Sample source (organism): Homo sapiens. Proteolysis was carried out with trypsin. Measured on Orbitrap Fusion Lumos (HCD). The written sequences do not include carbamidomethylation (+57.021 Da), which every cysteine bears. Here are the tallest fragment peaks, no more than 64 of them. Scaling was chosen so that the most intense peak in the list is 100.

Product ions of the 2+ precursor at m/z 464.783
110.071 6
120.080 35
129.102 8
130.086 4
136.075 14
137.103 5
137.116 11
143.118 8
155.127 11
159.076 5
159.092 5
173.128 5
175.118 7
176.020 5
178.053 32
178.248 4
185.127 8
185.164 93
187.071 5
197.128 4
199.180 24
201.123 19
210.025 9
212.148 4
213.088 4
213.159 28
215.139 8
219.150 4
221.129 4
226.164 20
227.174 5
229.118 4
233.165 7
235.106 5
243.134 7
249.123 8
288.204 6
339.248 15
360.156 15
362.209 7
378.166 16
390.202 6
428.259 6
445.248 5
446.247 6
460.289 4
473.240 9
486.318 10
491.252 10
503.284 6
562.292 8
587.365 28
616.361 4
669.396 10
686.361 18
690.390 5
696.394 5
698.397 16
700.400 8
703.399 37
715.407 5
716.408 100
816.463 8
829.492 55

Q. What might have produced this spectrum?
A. VLETFLAK[Label:13C(6)15N(2)]
Match probability: 0.99
Alternative assignments: -

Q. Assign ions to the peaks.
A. y6 = 716.41; a2 = 185.16; y7 = 829.49; b6 = 703.40; Imm-F = 120.08; b2 = 213.16; y5 = 587.37; y2 = 226.16; internal-ETF = 378.17; y6-H2O = 698.40; y3 = 339.25; internal-ETF-H2O = 360.16; y1-H2O = 137.12; y1 = 155.13; y4 = 486.32; internal-LETF = 491.25; internal-LE-CO = 215.14; internal-LA = 185.13; internal-TF = 249.12; internal-LE = 243.13; internal-TFL = 362.21; internal-TF-CO = 221.13

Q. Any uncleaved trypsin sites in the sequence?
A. Count: 0.

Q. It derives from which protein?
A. E3 ubiquitin/ISG15 ligase TRIM25 (TRIM25, Q14258), residues 440 to 447.

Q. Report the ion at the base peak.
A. At m/z 716.408 the ion is y6, which denotes the last 6 residues (ETFLAK), charge 1+.